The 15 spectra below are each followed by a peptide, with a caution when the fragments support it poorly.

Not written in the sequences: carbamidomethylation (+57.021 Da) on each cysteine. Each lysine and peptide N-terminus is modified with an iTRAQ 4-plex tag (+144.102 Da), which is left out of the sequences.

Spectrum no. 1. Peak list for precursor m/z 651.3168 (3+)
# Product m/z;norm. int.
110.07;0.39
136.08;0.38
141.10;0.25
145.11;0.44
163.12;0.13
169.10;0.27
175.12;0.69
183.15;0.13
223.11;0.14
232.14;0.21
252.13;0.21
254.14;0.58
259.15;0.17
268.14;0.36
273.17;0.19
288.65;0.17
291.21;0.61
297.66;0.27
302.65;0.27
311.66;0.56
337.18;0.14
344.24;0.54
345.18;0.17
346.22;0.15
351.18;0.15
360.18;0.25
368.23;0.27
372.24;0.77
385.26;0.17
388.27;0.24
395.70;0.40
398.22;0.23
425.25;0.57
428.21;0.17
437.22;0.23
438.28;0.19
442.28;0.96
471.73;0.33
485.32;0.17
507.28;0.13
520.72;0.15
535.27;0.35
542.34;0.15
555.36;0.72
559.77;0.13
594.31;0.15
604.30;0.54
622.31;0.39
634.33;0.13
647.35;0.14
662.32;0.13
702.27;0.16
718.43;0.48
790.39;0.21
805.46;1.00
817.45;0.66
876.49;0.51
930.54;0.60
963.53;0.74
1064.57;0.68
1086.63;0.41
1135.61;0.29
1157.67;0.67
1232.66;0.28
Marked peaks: {"y1 +R": 175.12, "y3 +PI": 385.26, "y4 +G": 442.28, "y5 +I": 555.36, "y6 +Y": 718.43, "y7 +S": 805.46, "y8 +A": 876.49, "y9 +S": 963.53, "y10 +T": 1064.57, "y11 +A": 1135.61, "y12 +P": 1232.66, "b1 +S": 232.14, "y3-NH3": 368.23, "y4-NH3": 425.25, "b3-H3PO4": 398.22, "b4-H3PO4": 535.27, "b4-H3PO4(2+)": 268.14, "b5-H3PO4": 622.31, "b5-H2O": 702.27, "b5-H3PO4(2+)": 311.66, "b6-H3PO4(2+)": 360.18, "b7-H3PO4": 790.39, "b7-H3PO4(2+)": 395.70, "int(PA-CO)": 141.10, "int(PA)": 169.10, "int(PATSA)": 428.21, "immonium H": 110.07, "immonium Y": 136.08, "whole tag": 145.11}
Call: SPS(ph)HSPATSASYIGPIR, likely; alternatively S(ph)PSHSPATSASYIGPIR, unlikely
Species: Mus musculus

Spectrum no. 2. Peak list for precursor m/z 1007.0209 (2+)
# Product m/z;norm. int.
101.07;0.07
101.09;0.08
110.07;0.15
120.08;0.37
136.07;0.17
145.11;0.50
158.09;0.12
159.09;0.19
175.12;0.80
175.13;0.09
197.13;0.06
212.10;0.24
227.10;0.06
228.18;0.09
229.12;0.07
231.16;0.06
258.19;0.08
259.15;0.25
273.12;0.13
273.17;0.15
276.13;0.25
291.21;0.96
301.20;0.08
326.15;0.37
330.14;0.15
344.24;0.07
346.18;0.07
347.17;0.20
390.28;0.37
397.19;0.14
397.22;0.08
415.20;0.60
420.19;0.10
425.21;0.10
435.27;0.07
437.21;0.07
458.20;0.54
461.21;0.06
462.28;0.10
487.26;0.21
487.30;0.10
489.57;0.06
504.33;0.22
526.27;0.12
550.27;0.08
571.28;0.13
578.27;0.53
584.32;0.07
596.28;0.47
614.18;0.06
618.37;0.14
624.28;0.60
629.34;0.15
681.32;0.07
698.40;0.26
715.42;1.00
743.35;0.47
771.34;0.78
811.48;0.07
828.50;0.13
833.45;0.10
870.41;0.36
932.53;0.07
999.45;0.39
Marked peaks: {"y1 +K": 291.21, "y2 +V": 390.28, "y3 +N": 504.33, "y4 +N": 618.37, "y5 +P": 715.42, "y6 +I": 828.50, "b1 +N": 259.15, "b2 +S": 346.18, "b3 +S(fo)": 461.21, "b4 +Y": 624.28, "b5 +F": 771.34, "b6 +V": 870.41, "b7 +E": 999.45, "y3-NH3": 487.30, "y5-NH3": 698.40, "y6-NH3": 811.48, "a1": 231.16, "a4": 596.28, "a5": 743.35, "int(PN)": 212.10, "int(VE)": 229.12, "int(PNN)": 326.15, "int(WIP)": 397.22, "int(PNNV)": 425.21, "int(EWIP)": 526.27, "immonium F": 120.08, "immonium Y": 136.07, "immonium W": 159.09, "whole tag": 145.11}
Call: NSS(fo)YFVEWIPNNVK, unlikely

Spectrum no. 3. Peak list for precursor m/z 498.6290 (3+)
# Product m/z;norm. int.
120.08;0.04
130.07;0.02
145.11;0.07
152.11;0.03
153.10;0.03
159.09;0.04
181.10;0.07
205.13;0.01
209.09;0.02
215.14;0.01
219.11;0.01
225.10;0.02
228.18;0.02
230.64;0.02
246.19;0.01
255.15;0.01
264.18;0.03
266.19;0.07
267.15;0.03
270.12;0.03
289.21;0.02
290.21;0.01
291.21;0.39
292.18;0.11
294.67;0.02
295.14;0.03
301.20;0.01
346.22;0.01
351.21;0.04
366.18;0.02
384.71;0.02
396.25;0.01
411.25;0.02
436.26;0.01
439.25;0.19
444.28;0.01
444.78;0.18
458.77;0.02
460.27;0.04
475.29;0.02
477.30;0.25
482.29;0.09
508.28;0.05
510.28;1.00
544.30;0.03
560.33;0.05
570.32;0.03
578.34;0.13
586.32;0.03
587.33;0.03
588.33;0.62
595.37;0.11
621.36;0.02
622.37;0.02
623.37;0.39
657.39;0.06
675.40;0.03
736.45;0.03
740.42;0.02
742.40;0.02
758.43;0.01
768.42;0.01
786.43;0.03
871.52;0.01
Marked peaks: none made
Call: no peptide assigned

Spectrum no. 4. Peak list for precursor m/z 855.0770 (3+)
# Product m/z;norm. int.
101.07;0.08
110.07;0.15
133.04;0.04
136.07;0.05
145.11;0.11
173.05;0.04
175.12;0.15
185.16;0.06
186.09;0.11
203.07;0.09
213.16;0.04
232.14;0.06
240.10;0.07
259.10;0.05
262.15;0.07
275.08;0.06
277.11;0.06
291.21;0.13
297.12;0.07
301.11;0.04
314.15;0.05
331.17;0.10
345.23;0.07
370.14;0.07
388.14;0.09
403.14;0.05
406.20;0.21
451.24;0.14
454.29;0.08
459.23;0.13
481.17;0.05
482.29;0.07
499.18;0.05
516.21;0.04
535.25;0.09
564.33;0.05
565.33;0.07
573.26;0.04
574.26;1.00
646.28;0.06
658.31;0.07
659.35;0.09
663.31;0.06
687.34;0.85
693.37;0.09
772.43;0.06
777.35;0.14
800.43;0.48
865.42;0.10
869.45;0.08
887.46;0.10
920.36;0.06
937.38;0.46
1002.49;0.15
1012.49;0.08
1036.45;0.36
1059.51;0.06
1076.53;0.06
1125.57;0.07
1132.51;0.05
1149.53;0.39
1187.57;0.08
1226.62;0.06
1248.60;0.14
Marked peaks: {"y1 +R": 175.12, "y2 +S": 262.15, "y4 +GS": 406.20, "y5 +E": 535.25, "y6 +Q": 663.31, "y7 +N": 777.35, "y8 +C": 937.38, "y9 +V": 1036.45, "y10 +L": 1149.53, "y11 +V": 1248.60, "b2 +GE": 331.17, "b3 +Q": 459.23, "b4 +D": 574.26, "b5 +L": 687.34, "b6 +I": 800.43, "b7 +S": 887.46, "b8 +N(deam)": 1002.49, "b9 +G": 1059.51, "b10 +Q": 1187.57, "y6-NH3": 646.28, "y8-NH3": 920.36, "y10-NH3": 1132.51, "b7-H2O": 869.45, "a5": 659.35, "a6": 772.43, "int(N(deam)G)": 173.05, "int(VL-CO)": 185.16, "int(GQ)": 186.09, "int(SN(deam))": 203.07, "int(VL)": 213.16, "int(CN)": 275.08, "int(N(deam)GQ)": 301.11, "int(GQQ)": 314.15, "int(SN(deam)GQ)": 388.14, "int(CNQ)": 403.14, "immonium Q": 101.07, "immonium C(cam)": 133.04, "whole tag": 145.11}
Call: GEQDLISN(deam)GQQVLVCNQEGSSR, confident
Species: Mus musculus; Residues the ladder does not order: G1-E2, G19-S20

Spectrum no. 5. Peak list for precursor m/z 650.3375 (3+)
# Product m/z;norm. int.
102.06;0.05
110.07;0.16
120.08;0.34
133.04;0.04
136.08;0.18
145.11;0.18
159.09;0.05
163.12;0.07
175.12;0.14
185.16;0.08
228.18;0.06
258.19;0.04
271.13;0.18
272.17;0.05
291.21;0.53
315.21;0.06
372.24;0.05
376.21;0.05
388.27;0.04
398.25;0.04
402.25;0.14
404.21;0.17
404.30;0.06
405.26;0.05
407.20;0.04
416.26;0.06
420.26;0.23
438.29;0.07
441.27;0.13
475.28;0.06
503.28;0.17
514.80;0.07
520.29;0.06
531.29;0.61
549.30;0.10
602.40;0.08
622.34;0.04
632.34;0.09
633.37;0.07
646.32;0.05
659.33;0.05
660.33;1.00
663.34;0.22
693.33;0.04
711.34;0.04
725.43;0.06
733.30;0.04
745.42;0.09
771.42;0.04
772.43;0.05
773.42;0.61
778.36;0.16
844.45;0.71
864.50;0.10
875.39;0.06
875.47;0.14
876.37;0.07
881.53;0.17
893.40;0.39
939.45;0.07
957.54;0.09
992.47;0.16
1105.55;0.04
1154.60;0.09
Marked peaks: {"y1 +K": 291.21, "y2 +E": 420.26, "y3 +E": 549.30, "y4 +N": 663.34, "y5 +N(deam)": 778.36, "y6 +D": 893.40, "y7 +V": 992.47, "y8 +L": 1105.55, "b2 +GL": 315.21, "b3 +T": 416.26, "b4 +D": 531.29, "b5 +E": 660.33, "b6 +L": 773.42, "b7 +A": 844.45, "b8 +L": 957.54, "y2-H2O": 402.25, "y4-NH3": 646.32, "y6-H2O": 875.39, "y6-NH3": 876.37, "b3-H2O": 398.25, "a3": 388.27, "a5": 632.34, "a6": 745.42, "immonium E": 102.06, "whole tag": 145.11}
Call: GLTDELALVDN(deam)NEEK, confident
Species: Mus musculus; Residues the ladder does not order: G1-L2

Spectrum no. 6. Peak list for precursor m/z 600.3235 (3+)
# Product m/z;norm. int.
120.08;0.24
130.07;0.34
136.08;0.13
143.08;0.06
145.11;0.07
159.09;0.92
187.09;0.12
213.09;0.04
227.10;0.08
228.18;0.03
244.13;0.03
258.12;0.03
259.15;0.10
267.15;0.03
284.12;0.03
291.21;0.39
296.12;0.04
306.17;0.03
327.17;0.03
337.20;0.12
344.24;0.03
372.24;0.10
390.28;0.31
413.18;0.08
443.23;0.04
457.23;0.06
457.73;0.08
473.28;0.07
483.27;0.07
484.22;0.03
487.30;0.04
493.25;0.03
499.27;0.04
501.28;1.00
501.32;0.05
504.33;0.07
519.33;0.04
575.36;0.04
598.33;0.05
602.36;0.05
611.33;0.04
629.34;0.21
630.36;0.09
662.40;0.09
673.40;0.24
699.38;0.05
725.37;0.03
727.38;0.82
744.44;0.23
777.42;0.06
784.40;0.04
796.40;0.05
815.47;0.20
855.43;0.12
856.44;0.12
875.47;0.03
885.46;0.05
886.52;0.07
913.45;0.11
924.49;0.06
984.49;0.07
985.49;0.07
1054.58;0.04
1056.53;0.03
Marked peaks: {"y1 +K": 291.21, "y2 +V": 390.28, "y3 +E": 519.33, "y4 +T(-h2o)": 602.36, "y5 +A": 673.40, "y5(2+)": 337.20, "y6 +A": 744.44, "y7 +A": 815.47, "b1 +N": 259.15, "b2 +L": 372.24, "b3 +E": 501.28, "b4 +P": 598.33, "b5 +E": 727.38, "b6 +W": 913.45, "b7 +A": 984.49, "y3-H2O": 501.32, "y9-H2O": 1054.58, "b3-H2O": 483.27, "a2": 344.24, "a3": 473.28, "a5": 699.38, "a6": 885.46, "int(AA)": 143.08, "int(T(-h2o)E)": 213.09, "int(EP)": 227.10, "int(WA)": 258.12, "int(AT(-h2o)E)": 284.12, "int(PEW)": 413.18, "int(PEWA)": 484.22, "immonium W": 159.09, "whole tag": 145.11, "b7 isotope": 985.49}
Call: NLEPEWAAAAT(-h2o)EVK, likely; alternatively NLEPEWAAAATE(-h2o)VK, unlikely
Species: Mus musculus

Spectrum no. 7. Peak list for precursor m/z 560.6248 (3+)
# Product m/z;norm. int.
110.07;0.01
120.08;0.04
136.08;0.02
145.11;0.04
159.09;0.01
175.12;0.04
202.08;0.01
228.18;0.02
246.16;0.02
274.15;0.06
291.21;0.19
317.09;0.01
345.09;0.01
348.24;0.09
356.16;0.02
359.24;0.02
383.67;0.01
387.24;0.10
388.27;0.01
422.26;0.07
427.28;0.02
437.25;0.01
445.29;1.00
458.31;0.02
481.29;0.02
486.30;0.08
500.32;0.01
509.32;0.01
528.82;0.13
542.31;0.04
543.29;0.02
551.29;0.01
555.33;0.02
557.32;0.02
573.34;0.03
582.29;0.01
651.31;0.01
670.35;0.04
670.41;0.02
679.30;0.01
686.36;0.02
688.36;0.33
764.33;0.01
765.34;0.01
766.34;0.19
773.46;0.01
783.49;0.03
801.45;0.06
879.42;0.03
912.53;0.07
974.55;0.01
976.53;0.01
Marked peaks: {"y1 +K": 291.21, "y2 +M": 422.26, "y3 +C": 582.29, "y4 +S(-h2o)": 651.31, "y5 +D": 766.34, "y5(2+)": 383.67, "y6 +I": 879.42, "b1 +E": 274.15, "b2 +I": 387.24, "b3 +V": 486.30, "b4 +S": 573.34, "b5 +D": 688.36, "b6 +L": 801.45, "b4-H2O": 555.33, "b5-H2O": 670.35, "a1": 246.16, "a2": 359.24, "a3": 458.31, "a6": 773.46, "int(DS(-h2o)C)": 345.09, "whole tag": 145.11}
Call: EIVSDLIDS(-h2o)CMK, likely; alternatively EIVSDLID(-h2o)SCMK, unlikely

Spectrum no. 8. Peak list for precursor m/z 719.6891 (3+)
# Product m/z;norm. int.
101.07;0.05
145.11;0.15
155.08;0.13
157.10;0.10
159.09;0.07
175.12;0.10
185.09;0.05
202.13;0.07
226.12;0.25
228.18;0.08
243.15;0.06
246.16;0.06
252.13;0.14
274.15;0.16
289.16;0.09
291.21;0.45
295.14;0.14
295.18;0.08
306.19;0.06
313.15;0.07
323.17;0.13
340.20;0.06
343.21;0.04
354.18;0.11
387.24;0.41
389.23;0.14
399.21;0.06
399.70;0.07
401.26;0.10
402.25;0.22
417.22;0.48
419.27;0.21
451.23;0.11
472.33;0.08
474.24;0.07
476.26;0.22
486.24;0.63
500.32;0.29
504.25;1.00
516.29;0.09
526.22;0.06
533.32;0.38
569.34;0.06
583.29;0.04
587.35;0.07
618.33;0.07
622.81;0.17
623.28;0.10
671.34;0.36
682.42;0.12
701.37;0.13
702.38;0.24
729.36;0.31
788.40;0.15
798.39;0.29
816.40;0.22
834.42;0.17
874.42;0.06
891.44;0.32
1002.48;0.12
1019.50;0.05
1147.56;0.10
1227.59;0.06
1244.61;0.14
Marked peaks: {"y1 +K": 291.21, "y2 +Q": 419.27, "y3 +N": 533.32, "y5 +N(deam)W": 834.42, "y6 +G": 891.44, "y7 +Q": 1019.50, "y9 +GA": 1147.56, "y10 +P": 1244.61, "y10(2+)": 622.81, "y11(2+) +P": 671.34, "b1 +G": 202.13, "b2 +S": 289.16, "b3 +Q": 417.22, "b4 +S": 504.25, "b6 +PQ": 729.36, "b7 +S": 816.40, "y2-H2O": 401.26, "y2-NH3": 402.25, "y3-NH3": 516.29, "y4-NH3": 702.38, "y6-NH3": 874.42, "y7-NH3": 1002.48, "y10-NH3": 1227.59, "b3-H2O": 399.21, "b4-H2O": 486.24, "b5-H2O": 583.29, "b7-H2O": 798.39, "a3": 389.23, "a4": 476.26, "a6": 701.37, "a7": 788.40, "int(PG)": 155.08, "int(SP-CO)": 157.10, "int(SP)": 185.09, "int(PQ)": 226.12, "int(PPG)": 252.13, "int(QSP-H2O)": 295.14, "int(QSP)": 313.15, "int(PPGA)": 323.17, "int(PGAQ)": 354.18, "int(PPGAQ)": 451.23, "int(PGAQGN(deam))": 526.22, "immonium Q": 101.07, "immonium W": 159.09, "whole tag": 145.11}
Call: GSQSPQSPPGAQGN(deam)WNQK, probable
Species: Mus musculus; Residues the ladder does not order: P5-Q6, G10-A11, N14-W15

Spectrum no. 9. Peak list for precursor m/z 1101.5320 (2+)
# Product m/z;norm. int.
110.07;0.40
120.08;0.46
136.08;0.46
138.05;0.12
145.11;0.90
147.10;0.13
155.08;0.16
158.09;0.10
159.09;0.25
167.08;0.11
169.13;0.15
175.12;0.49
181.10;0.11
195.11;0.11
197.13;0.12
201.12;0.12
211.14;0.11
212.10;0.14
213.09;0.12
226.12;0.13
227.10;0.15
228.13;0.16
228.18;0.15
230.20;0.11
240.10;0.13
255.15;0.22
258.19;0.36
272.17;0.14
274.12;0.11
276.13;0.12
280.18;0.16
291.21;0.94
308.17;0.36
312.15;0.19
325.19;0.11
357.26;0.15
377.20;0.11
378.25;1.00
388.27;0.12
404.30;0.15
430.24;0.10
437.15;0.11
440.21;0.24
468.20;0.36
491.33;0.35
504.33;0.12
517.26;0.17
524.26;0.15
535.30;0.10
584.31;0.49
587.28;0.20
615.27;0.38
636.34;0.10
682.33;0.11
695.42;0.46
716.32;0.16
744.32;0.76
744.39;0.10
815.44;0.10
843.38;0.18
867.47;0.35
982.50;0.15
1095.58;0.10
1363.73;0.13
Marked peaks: {"y1 +K": 291.21, "y2 +S": 378.25, "y3 +I": 491.33, "y5 +GF": 695.42, "y7 +GD": 867.47, "y8 +N(deam)": 982.50, "y9 +L": 1095.58, "b1 +Y": 308.17, "b2 +C": 468.20, "b3 +F": 615.27, "b4 +E": 744.32, "b5 +V": 843.38, "a1": 280.18, "a2": 440.21, "a3": 587.28, "a4": 716.32, "int(IS)": 201.12, "int(CFE)": 437.15, "immonium F": 120.08, "immonium Y": 136.08, "whole tag": 145.11}
Call: YCFEVFDLN(deam)GDGFISK isolated at M+2, probable
Species: Mus musculus; Residues the ladder does not order: F6-D7, G10-D11, G12-F13

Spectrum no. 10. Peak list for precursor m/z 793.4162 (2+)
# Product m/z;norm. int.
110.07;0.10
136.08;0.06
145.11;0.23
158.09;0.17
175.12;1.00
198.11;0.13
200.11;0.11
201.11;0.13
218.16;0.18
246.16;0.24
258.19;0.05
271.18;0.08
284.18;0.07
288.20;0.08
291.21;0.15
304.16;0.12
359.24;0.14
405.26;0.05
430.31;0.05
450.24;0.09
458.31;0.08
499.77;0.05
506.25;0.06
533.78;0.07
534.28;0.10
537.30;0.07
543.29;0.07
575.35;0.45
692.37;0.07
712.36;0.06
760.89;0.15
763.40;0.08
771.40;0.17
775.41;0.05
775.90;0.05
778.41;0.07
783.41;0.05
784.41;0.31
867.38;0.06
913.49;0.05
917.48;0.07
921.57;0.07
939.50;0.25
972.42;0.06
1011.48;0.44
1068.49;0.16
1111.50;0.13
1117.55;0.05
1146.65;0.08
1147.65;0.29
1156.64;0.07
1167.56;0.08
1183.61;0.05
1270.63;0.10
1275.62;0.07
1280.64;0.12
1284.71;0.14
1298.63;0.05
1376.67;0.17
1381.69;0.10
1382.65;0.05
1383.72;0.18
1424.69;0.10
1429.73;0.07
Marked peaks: {"y1 +R": 175.12, "y2 +L": 288.20, "y5 +LSS": 575.35, "y6 +D(na)": 712.36, "b1 +T": 246.16, "b2 +L": 359.24, "b3 +V": 458.31, "b8": 1011.48, "b11 +LSS": 1298.63, "y1-NH3": 158.09, "y2-NH3": 271.18, "y10-NH3": 1111.50, "a1": 218.16, "a3": 430.31, "parent-H2O(2+)": 784.41, "whole tag": 145.11}
Call: TLVSQSNDLSSLR + a sodium ion in place of a proton (+21.982 Da) (site open), probable
Species: Mus musculus

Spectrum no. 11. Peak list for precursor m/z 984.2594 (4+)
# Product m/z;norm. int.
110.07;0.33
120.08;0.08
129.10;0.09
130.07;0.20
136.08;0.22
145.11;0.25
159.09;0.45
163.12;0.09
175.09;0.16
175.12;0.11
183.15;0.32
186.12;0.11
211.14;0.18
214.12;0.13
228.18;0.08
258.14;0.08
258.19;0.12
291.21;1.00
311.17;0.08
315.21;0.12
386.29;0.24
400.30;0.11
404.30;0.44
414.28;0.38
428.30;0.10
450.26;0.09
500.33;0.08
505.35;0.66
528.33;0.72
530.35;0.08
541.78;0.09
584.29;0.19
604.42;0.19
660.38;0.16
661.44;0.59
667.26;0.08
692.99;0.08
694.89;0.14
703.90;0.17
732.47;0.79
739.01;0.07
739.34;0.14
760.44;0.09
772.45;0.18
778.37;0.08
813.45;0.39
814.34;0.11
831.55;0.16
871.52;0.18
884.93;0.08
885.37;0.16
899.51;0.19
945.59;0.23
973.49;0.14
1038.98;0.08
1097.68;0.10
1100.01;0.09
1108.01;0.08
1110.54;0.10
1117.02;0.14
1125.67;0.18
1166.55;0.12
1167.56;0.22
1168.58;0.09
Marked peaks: {"y1 +K": 291.21, "y2 +L": 404.30, "y3 +T": 505.35, "y4 +V": 604.42, "y5 +G": 661.44, "y6 +A": 732.47, "y7 +V": 831.55, "y8 +N": 945.59, "b1 +L": 258.19, "b2 +G": 315.21, "b3 +V": 414.28, "b4 +N": 528.33, "b8": 973.49, "b9 +H": 1110.54, "b10(2+) +G": 584.29, "b18(2+)": 1038.98, "b18(3+)": 692.99, "b20-H2O(2+)": 1117.02, "b21-H2O(2+)": 1166.55, "a3": 386.29, "a4": 500.33, "int(PI-CO)": 183.15, "int(VN-CO)": 186.12, "int(PI)": 211.14, "int(VN)": 214.12, "int(GVT)": 258.14, "int(VNP)": 311.17, "immonium H": 110.07, "immonium W": 159.09, "whole tag": 145.11}
Call: LGVNPTSCHGW(ox)VLGEHGDSSVPIWSGVNVAGVTLK, possible; alternatively LGVNPTSCHGWVLGEH(ox)GDSSVPIWSGVNVAGVTLK, unlikely; alternatively LGVNPTSCHGWVLGEHGDSSVPIW(ox)SGVNVAGVTLK, unlikely; alternatively LGVNPTSCHGWVLGEHGDSSVP(ox)IWSGVNVAGVTLK, unlikely

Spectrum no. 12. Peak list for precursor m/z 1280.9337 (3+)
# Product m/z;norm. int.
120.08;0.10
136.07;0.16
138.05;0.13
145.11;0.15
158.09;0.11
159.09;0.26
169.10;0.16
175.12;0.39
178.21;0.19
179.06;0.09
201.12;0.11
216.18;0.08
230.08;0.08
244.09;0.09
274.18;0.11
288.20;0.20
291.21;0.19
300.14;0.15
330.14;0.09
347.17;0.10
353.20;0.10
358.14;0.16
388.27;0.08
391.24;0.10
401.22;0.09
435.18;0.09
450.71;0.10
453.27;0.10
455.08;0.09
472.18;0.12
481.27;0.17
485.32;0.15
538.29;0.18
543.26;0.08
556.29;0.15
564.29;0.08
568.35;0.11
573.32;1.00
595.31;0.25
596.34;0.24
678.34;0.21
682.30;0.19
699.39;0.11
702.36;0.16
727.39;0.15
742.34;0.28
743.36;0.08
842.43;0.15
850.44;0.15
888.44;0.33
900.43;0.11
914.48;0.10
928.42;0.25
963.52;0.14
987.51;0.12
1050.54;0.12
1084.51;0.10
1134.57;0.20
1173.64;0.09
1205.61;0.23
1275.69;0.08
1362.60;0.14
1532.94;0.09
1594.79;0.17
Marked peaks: {"y1 +R": 175.12, "y2 +V": 274.18, "y5 +PAM": 573.32, "y6 +E": 702.36, "y7 +W": 888.44, "y8 +V": 987.51, "y9 +F": 1134.57, "y10 +A": 1205.61, "y13 +NFQ": 1594.79, "b2 +HA": 353.20, "b3 +Q": 481.27, "b4 +G": 538.29, "b5 +G": 595.31, "b6 +M(ox)": 742.34, "b7 +W": 928.42, "b11": 1362.60, "y1-NH3": 158.09, "y5-NH3": 556.29, "b6-CH4SO": 678.34, "b9-CH4SO": 1084.51, "a3": 453.27, "a7": 900.43, "int(PA)": 169.10, "int(DN)": 230.08, "int(NE)": 244.09, "int(PAM)": 300.14, "int(FQA)": 347.17, "int(NNE)": 358.14, "int(YGVD)": 435.18, "int(NNEN)": 472.18, "immonium F": 120.08, "immonium Y": 136.07, "immonium W": 159.09, "whole tag": 145.11}
Call: HAQGGM(ox)WYGVDINNENIADNFQAFVWEPAMVR isolated at M+1, probable
Species: Mus musculus; Residues the ladder does not order: H1-A2, Y8-D11, I12-D19, N20-Q22, P28-M30

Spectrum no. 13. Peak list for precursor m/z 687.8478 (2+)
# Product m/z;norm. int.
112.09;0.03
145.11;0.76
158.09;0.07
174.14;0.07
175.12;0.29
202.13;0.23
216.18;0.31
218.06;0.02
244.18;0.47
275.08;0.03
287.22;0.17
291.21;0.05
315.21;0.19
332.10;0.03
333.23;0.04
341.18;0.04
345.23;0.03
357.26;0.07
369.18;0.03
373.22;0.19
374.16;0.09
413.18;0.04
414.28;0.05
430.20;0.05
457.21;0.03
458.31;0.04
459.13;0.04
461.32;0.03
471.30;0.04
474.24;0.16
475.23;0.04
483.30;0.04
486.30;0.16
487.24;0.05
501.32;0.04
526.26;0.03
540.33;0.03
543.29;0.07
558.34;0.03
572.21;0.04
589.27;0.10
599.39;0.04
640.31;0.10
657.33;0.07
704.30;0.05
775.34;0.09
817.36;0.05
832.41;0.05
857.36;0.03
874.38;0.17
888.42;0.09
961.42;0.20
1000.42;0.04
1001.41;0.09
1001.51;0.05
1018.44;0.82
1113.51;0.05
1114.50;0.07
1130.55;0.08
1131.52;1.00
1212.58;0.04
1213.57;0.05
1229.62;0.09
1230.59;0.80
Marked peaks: {"y1 +R": 175.12, "y4 +D(-h2o)SA": 430.20, "y5 +L": 543.29, "y6 +N": 657.33, "y7 +C": 817.36, "y8 +G": 874.38, "y9 +S": 961.42, "y10 +G": 1018.44, "y11 +I": 1131.52, "b1 +V": 244.18, "b2 +I": 357.26, "b3 +G": 414.28, "b4 +S": 501.32, "b5 +G": 558.34, "b7 +CN": 832.41, "y1-NH3": 158.09, "y4-NH3": 413.18, "y5-NH3": 526.26, "y6-NH3": 640.31, "y8-NH3": 857.36, "y10-H2O": 1000.42, "y10-NH3": 1001.41, "y11-H2O": 1113.51, "y11-NH3": 1114.50, "b4-H2O": 483.30, "b5-H2O": 540.33, "a1": 216.18, "int(GC)": 218.06, "int(CN)": 275.08, "int(GCN)": 332.10, "int(LD(-h2o)SA)": 369.18, "immonium R-NH3": 112.09, "whole tag": 145.11}
Call: VIGSGCNLD(-h2o)SAR, likely; alternatively VIGSGCNLDS(-h2o)AR, unlikely

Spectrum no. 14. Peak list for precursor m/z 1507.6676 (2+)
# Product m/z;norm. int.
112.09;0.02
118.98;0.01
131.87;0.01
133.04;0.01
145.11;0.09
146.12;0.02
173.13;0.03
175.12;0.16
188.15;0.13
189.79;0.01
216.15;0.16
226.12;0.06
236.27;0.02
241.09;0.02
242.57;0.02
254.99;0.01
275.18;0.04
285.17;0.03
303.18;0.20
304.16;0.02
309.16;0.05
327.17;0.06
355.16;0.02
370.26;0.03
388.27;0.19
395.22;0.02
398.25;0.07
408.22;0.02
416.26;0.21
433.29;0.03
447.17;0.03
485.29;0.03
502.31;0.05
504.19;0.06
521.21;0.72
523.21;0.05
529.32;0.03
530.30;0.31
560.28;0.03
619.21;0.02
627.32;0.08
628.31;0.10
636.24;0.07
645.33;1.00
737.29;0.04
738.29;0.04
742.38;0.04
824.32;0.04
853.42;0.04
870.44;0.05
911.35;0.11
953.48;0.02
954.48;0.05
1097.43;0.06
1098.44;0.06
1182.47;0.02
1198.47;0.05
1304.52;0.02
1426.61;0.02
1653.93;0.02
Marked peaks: {"y1 +R": 175.12, "y2 +E": 304.16, "y4 +GC": 521.21, "y5 +N(deam)": 636.24, "y6 +T": 737.29, "y7 +S": 824.32, "y8 +S": 911.35, "y9 +W": 1097.43, "y10 +T": 1198.47, "b1 +A": 216.15, "b2 +S": 303.18, "b3 +L": 416.26, "b4 +N": 530.30, "b5 +D": 645.33, "b6 +P": 742.38, "b7 +Q": 870.44, "y3-NH3": 447.17, "y4-NH3": 504.19, "y5-NH3": 619.21, "b2-H2O": 285.17, "b3-H2O": 398.25, "b5-H2O": 627.32, "b5-NH3": 628.31, "b7-NH3": 853.42, "b8-H2O": 953.48, "a1": 188.15, "a2": 275.18, "a3": 388.27, "a4": 502.31, "int(PQ)": 226.12, "int(PQT-H2O)": 309.16, "int(PQT)": 327.17, "immonium R-NH3": 112.09, "immonium C(cam)": 133.04, "whole tag": 145.11, "y6 isotope": 738.29, "b8-H2O isotope": 954.48, "y9 isotope": 1098.44}
Call: ASLNDPQTVTCQENLTWSSTN(deam)GCER isolated at M+1, probable
Species: Mus musculus; Residues the ladder does not order: T8-L15, G22-C23

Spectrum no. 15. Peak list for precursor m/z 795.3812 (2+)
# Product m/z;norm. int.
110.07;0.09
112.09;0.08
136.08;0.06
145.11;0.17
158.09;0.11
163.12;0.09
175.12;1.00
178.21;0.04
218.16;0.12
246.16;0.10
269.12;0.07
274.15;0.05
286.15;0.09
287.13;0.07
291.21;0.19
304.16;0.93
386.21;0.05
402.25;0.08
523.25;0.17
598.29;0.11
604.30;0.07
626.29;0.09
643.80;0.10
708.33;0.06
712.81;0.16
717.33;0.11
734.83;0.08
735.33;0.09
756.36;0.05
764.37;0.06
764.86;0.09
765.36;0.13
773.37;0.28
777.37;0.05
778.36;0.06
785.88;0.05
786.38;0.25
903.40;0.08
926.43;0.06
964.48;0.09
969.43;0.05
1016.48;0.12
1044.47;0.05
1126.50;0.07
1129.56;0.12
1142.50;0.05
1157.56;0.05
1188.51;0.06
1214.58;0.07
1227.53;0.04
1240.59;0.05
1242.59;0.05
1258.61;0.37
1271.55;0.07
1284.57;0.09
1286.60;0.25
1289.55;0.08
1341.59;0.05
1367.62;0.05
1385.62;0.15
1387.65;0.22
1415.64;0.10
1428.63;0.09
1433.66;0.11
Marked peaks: {"y1 +R": 175.12, "y2 +E": 304.16, "y8": 964.48, "b1 +T": 246.16, "b5": 626.29, "b9": 1044.47, "b10 +L": 1157.56, "b11 +E": 1286.60, "b12 +E": 1415.64, "y1-NH3": 158.09, "y2-H2O": 286.15, "y2-NH3": 287.13, "b3-H2O": 386.21, "a1": 218.16, "a5": 598.29, "a9": 1016.48, "a10": 1129.56, "a11": 1258.61, "a12": 1387.65, "parent-H2O(2+)": 786.38, "immonium R-NH3": 112.09, "whole tag": 145.11}
Call: TGTAEMSSILEER and a sodium ion in place of a proton (+21.982 Da), position not fixed by the fragments, probable
Species: Mus musculus

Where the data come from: The biological material was derived from Mus musculus. Sample conditions: material: sperm; itraq mix: Cmtm4 knockout and wild type. Protease: trypsin. The spectra were recorded on Q Exactive.